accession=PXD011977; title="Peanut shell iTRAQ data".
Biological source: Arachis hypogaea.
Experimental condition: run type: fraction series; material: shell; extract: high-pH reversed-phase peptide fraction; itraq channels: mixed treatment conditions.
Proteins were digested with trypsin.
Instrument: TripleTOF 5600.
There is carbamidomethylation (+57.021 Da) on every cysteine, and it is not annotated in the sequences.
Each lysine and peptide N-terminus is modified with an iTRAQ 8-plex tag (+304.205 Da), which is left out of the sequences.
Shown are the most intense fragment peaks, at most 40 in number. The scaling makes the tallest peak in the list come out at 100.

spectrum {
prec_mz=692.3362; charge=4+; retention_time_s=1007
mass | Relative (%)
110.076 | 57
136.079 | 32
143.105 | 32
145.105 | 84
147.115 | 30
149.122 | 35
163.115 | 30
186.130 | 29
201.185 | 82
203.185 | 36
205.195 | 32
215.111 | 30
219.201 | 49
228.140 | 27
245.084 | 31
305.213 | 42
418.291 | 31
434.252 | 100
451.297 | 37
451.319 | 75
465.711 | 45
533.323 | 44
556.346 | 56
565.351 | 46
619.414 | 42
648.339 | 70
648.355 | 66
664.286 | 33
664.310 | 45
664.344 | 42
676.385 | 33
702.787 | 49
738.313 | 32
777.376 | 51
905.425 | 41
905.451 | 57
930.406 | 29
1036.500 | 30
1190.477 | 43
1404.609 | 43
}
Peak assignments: 451.319 is y1 +K; 619.414 is y3 +PA; 664.310 is b3 +DED; 930.406 is b5 +HE; 465.711 is b5++; 1190.477 is b7 +ME; 1404.609 is b9 +VD; 702.787 is b9++; 738.313 is b10++ +A; 305.213 is whole tag
Assignment: DEDHEMEVDAATSAIQTPAK, probability 90%
Modifications: only the fixed ones
Formula: C102[13C]14H188N30[15N]2O43S
Calculated monoisotopic mass: 2765.3639 Da
Error: -17.4 ppm
Neutral mass: 2765.316 Da
Residues whose order the peaks leave open: D1-D3, H4-E5, M6-E7, V8-D9, A11-T17, P18-A19